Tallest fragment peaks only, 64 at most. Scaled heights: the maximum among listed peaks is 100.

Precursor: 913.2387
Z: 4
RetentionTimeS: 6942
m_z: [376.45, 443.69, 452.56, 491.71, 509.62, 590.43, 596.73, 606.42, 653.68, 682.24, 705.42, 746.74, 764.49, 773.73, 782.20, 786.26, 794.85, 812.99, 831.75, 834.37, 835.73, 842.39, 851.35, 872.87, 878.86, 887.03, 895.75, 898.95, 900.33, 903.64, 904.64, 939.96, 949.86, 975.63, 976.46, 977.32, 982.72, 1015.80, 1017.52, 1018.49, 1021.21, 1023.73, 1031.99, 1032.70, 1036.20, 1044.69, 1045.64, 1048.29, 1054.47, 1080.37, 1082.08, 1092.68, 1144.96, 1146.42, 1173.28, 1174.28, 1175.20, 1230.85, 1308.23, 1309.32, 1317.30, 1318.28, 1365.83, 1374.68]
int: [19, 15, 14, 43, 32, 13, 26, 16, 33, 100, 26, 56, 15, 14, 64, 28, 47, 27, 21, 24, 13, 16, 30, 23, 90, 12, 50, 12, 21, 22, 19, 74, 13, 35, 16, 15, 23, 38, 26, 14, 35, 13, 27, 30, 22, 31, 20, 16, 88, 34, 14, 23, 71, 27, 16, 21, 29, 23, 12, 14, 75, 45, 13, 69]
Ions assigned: y1 376.45, b6++ 452.56, b7++ 509.62, y3 590.43, b3 606.42, y7++ 653.68, y4 705.42, y9++ 746.74, y10++ 782.20, b13++ 794.85, y11++ 831.75, y5 834.37, b14++ 851.35, y20+++ 878.86, y12++ 895.75, b6 903.64, y13++ 975.63, b23+++ 982.72, y24+++ 1015.80, b7 1017.52, b7 M+1 1018.49, b24+++ 1021.21, y14++ 1031.99, b17++ 1044.69, b18++ 1080.37, b19++ 1144.96, y16++ 1146.42, b20++ 1173.28, y20++ 1317.30, y21++ 1374.68
Likeliest peptide: K[+229.1629]TFPTVNPSTGEVIC[+57.0215]QVAEGNK[+229.1629]EDVDK[+229.1629], very high
Mass error: -0.6 ppm | Bond coverage: 16 of 26 | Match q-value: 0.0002 | From protein: Aldehyde dehydrogenase, mitochondrial (Aldh2, P47738) | Location: 54-80

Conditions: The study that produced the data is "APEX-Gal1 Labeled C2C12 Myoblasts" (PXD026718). Organism: Mus musculus. Sample details: strain: C2C12; material: myoblast cells; treatment: APEX-galectin-1 proximity labeling; extract: streptavidin enrichment of biotinylated proteins. The digest was prepared with trypsin. Instrument: Orbitrap Fusion; fragmentation: CID. Low-resolution MS/MS; allow 0.5 m/z on fragment masses.